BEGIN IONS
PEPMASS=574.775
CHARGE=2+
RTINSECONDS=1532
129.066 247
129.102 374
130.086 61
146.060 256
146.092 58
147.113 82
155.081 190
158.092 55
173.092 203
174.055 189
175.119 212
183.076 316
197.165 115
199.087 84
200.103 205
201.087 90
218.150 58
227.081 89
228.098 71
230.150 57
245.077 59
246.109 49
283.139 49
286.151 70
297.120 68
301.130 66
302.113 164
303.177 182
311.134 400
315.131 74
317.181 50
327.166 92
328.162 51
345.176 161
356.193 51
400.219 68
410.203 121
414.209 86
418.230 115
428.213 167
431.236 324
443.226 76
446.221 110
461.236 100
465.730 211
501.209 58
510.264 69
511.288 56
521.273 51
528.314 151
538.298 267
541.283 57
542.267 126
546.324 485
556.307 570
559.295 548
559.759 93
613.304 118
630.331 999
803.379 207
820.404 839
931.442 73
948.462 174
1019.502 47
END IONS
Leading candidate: EAQW[+3.9949]AQQQR
Match confidence: 90%
Next best: nothing close
Formula: C47H73N17O17; Matched intensity: 50%; Bonds covered: 8 of 8; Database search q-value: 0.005; From protein: Plasma membrane ATPase (AXG93_3856s1110, A0A176VXJ0); Protein positions: 879-887; Neutral mass: 1147.535 Da; Order taken from the database: none
Ion assignments:
630.331	y5
820.404	y6
559.295	y4
311.134	b3-H2O
431.236	y3
183.076	b2-H2O
175.119	y1
803.379	y6-NH3
200.103	internal-AQ
173.092	a2
303.177	y2
948.462	y7
542.267	y4-NH3
613.304	y5-NH3
201.087	b2
414.209	y3-NH3
931.442	y7-NH3
286.151	y2-NH3
501.209	b4-H2O
541.283	y4-H2O
158.092	y1-NH3
328.162	internal-AQQ
1019.502	y8

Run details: The sample was sourced from Marchantia polymorpha. The enzyme used for digestion was trypsin. MS2 spectra: HCD, acquired on Orbitrap Exploris 480.